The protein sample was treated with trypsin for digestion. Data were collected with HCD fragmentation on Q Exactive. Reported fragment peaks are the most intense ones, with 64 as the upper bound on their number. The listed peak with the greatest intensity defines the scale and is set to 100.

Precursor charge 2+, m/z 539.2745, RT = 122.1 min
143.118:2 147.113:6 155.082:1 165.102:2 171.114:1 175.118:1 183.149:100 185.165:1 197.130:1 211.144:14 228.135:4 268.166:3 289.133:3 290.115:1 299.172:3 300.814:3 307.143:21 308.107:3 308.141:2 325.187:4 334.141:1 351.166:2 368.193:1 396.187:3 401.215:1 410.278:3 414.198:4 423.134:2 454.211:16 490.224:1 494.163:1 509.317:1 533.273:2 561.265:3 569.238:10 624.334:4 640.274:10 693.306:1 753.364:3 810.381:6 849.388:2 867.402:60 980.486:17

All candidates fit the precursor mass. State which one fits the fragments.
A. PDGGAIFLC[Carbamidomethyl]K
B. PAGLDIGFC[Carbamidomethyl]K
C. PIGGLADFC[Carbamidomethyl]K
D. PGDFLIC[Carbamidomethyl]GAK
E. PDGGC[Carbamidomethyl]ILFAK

PIGGLADFC[Carbamidomethyl]K (C).

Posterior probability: 0.99
Ions assigned: a2 183.149, y8 867.402, y2 307.143, y9 980.486, y3 454.211, b2 211.144, y4 569.238, y5 640.274, y1 147.113, y7 810.381, int(IGG) 228.135, b4 325.187, b7 624.334, int(FC[Carbamidomethyl]) 308.107, b3 268.166, y2-H2O 289.133, y6 753.364, int(GGLA) 299.172, y8-H2O 849.388, int(IG-CO) 143.118, int(DFC[Carbamidomethyl]) 423.134, int(ADF) 334.141, y2-NH3 290.115, int(IG) 171.114